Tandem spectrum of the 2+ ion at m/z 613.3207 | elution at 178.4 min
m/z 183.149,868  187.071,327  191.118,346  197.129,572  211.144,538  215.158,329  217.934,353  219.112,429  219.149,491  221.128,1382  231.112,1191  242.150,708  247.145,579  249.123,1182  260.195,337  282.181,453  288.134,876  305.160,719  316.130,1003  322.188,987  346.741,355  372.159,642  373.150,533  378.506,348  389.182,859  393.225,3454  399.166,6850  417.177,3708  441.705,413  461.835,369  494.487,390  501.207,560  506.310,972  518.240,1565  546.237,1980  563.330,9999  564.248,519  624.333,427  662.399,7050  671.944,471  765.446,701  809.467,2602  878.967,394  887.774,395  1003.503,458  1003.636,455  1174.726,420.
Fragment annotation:
322.188: y2+
393.225: y3+
506.310: y4+
563.330: y5+
662.399: y6+
809.467: y7+
316.130: b3+
417.177: b4+
564.248: b5+
305.160: y2-NH3+
399.166: b4-H2O+
546.237: b5-H2O+
288.134: a3+
389.182: a4+
191.118: internal-AF-CO
219.112: internal-AF
219.149: internal-FV-CO
221.128: internal-FT-CO
231.112: internal-FT-H2O
242.150: internal-GIA
247.145: internal-FV
249.123: internal-FT
Plausible peptides:
1. [Gln->pyro-Glu]-QGFTFVGIAFR, 0.99
Modified residues: cyclisation to pyroglutamate on the N-terminus
Calculated monoisotopic mass: 1224.6291 Da
Measured neutral mass: 1224.627 Da
Order not shown by the fragments: Q1-F3, F10-R11

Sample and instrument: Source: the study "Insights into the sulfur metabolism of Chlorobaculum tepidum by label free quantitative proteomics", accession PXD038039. In terms of species, the sample is from Chlorobaculum tepidum TLS. Proteins were subjected to digestion with trypsin. Ions fragmented via HCD.